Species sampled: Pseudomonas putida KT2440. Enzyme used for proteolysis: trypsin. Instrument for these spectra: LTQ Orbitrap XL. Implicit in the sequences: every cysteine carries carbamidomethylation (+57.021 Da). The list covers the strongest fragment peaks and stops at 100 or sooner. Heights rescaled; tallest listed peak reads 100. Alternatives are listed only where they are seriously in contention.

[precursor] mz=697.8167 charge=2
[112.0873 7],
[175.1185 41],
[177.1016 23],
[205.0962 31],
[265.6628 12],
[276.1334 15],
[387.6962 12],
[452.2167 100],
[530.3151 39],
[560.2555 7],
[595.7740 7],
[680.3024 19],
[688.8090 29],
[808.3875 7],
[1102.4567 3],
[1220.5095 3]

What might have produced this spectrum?
GFATDEEDAQRR
Assignment confidence: almost certain, 99%

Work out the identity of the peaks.
ion	m/z
y7^2	452.2167
y1	175.1185
y4	530.3151
b2	205.0962
precursor-H2O^2	688.8090
a2	177.1016
b3	276.1334
y6^2	387.6962
y9^2	560.2555
immonium R-NH3	112.0873
y10^2	595.7740
b11	1220.5095

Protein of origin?
Exodeoxyribonuclease III / apurinic/apyrimidinic endodeoxyribonuclease VI (xthA, Q88IV9), residues 79 to 90.

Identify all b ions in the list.
b2, b3 and b11.

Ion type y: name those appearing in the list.
y1, y4, y6, y7, y9 and y10.